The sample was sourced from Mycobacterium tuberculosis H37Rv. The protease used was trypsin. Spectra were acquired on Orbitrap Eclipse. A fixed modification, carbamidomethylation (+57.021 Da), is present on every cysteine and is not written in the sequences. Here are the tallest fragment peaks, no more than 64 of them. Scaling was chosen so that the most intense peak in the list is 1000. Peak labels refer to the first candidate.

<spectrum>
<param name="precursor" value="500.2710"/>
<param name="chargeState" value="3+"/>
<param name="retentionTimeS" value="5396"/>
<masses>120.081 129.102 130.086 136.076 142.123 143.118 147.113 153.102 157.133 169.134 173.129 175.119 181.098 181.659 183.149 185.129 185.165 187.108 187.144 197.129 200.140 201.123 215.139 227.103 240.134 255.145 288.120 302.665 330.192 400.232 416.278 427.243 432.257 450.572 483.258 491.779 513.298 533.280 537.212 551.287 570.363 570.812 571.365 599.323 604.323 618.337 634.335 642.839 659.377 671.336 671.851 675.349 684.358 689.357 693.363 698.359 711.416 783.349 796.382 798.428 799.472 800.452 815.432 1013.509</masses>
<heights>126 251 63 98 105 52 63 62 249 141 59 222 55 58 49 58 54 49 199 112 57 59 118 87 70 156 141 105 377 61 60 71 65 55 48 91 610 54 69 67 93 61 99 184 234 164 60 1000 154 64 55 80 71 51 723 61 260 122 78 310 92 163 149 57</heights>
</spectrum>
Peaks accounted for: y1 175.119; a2 187.144; b2-H2O 197.129; b2 215.139; y2-NH3 255.145; y4 400.232; y10²⁺ 513.298; y11²⁺ 570.812; y12²⁺ 599.323; y13²⁺ 642.839; y14-H2O²⁺ 684.358; y14²⁺ 693.363; y7 711.416
What it could be:
- ITSGDGTRPLTGAPR (prob. 0.99)
Theoretical neutral mass: 1497.7900 Da
Mass error: +0.8 ppm
Neutral mass: 1497.791 Da